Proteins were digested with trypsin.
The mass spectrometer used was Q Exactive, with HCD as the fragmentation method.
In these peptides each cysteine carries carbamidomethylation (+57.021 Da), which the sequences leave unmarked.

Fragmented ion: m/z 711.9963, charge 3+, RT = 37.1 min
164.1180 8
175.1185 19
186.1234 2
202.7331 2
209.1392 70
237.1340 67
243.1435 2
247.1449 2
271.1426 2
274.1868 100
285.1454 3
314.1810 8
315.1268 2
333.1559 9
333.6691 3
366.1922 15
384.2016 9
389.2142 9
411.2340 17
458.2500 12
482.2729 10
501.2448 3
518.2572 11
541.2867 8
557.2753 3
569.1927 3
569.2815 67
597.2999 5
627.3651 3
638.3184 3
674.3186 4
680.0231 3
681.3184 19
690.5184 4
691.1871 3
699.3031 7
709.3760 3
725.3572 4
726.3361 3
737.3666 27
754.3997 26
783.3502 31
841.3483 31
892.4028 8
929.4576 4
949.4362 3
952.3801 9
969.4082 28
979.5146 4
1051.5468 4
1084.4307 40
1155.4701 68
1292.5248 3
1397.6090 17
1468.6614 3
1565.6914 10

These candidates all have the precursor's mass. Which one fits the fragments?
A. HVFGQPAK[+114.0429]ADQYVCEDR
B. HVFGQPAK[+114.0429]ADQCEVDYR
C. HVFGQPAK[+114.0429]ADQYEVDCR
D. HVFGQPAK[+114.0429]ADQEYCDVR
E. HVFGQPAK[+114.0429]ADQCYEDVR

Answer: E
b and y ion matches: 18 for A, 19 for B, 18 for C, 20 for D and 22 for E.

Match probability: 0.99
Annotation: {"175.1185": "y1", "274.1868": "y2", "389.2142": "y3", "518.2572": "y4", "681.3184": "y5", "841.3483": "y6", "969.4082": "y7", "1084.4307": "y8", "1155.4701": "y9", "1397.6090": "y10", "699.3031": "y10++", "1468.6614": "y11", "1565.6914": "y12", "783.3502": "y12++", "949.4362": "y15++", "237.1340": "b2", "384.2016": "b3", "569.2815": "b5", "285.1454": "b5++", "333.6691": "b6++", "737.3666": "b7", "979.5146": "b8", "952.3801": "y7-NH3", "366.1922": "b3-H2O", "638.3184": "b11-H2O++", "209.1392": "a2", "541.2867": "a5", "709.3760": "a7", "247.1449": "internal VF", "314.1810": "internal AK[+114.0429]", "315.1268": "internal ADQ", "333.1559": "internal FGQ", "411.2340": "internal PAK[+114.0429]", "482.2729": "internal PAK[+114.0429]A", "597.2999": "internal PAK[+114.0429]AD", "725.3572": "internal PAK[+114.0429]ADQ"}